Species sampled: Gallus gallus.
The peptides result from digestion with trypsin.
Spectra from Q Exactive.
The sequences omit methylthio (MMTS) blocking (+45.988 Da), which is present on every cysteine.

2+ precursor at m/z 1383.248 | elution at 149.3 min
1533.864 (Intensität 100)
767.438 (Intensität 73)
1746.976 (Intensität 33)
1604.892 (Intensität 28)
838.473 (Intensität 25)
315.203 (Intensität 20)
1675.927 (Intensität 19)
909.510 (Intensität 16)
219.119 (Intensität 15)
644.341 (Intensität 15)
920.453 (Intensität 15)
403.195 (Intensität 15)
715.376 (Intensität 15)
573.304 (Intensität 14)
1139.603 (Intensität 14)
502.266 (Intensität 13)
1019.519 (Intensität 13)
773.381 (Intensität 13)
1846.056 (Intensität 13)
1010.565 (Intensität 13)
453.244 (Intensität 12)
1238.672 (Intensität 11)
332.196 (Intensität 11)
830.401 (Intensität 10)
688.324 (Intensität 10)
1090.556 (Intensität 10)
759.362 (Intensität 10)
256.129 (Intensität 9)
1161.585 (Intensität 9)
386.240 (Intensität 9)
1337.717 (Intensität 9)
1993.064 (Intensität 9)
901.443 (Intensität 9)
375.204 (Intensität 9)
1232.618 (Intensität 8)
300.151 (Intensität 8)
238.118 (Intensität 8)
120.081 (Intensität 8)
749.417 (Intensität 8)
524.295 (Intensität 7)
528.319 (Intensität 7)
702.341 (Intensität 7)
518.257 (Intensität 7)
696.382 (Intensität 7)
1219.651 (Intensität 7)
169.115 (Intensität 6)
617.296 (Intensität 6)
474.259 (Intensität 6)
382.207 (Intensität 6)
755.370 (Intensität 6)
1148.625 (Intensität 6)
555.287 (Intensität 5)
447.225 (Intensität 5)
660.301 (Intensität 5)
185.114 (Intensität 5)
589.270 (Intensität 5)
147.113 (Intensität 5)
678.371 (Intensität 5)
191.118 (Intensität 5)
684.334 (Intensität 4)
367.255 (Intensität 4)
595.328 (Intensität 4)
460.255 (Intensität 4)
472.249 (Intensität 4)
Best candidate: AFLADPSAFVAAAPVVVETAAPAAAAAPAK (0.99)
Modified residues: none | Calculated monoisotopic mass: 2764.4800 Da | Backbone bonds with an ion: 20 of 29 | Source protein: Large ribosomal subunit protein uL10 (RPLP0, P47826) | Protein's organism: Gallus gallus | Order not fixed by the main ion series: A1-L3, A4-D5, P6-S7, P14-V15, P22-A24, P28-A29
Fragment matches:
m/z 1533.864: y17
m/z 767.438: y9
m/z 1746.976: y20
m/z 1604.892: y18
m/z 838.473: y10
m/z 315.203: y3
m/z 1675.927: y19
m/z 909.510: y11
m/z 920.453: b9
m/z 403.195: int PSAF
m/z 573.304: int PSAFVA
m/z 1139.603: y13
m/z 502.266: int PSAFV
m/z 1019.519: b10
m/z 773.381: b8
m/z 1846.056: y21
m/z 1010.565: y12
m/z 453.244: int PAAAAA
m/z 1238.672: y14
m/z 332.196: b3
m/z 1090.556: b11
m/z 256.129: int PSA
m/z 1161.585: b12
m/z 386.240: y4
m/z 1337.717: y15
m/z 1232.618: b13
m/z 238.118: int PSA-H2O
m/z 120.081: F immonium
m/z 528.319: y6
m/z 702.341: b7
m/z 518.257: b5
m/z 382.207: int PAAAA
m/z 755.370: b8-H2O
m/z 447.225: int FLAD
m/z 147.113: y1
m/z 191.118: a2
m/z 684.334: b7-H2O